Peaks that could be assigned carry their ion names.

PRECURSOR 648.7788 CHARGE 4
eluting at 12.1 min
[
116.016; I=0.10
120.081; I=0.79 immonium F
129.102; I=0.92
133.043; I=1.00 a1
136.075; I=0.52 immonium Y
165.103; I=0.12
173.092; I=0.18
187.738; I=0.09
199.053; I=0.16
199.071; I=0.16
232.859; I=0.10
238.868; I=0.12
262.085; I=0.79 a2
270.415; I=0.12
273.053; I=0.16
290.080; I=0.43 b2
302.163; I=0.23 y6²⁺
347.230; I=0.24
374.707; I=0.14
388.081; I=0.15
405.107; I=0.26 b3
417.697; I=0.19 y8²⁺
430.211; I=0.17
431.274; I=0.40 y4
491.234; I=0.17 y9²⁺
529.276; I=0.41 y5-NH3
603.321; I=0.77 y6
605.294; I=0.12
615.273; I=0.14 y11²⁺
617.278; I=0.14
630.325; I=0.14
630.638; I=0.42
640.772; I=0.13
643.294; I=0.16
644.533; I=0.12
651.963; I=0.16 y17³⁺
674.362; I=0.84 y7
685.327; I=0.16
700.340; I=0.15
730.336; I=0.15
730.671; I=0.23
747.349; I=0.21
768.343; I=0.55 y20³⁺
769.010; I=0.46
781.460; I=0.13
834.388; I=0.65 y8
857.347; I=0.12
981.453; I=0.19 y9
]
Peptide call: C[+57.0215]EDAYPRQIDDTM[+15.9949]FC[+57.0215]AGDKAGR (0.90)
Modifications: carbamidomethylation on C1, oxidation on M13 and carbamidomethylation on C15
Elemental formula: C105H162N32O39S3
Calculated monoisotopic mass: 2591.0839 Da
Error: +0.8 ppm
Matched intensity: 59%
Organism: Homo sapiens
Residues whose order the peaks leave open: C1-E2, A4-Y5, P6-D11, T12-M13, G17-D18, K19-R22

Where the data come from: The material is from Homo sapiens. Protein digestion was performed with trypsin. Method used for fragmentation: HCD.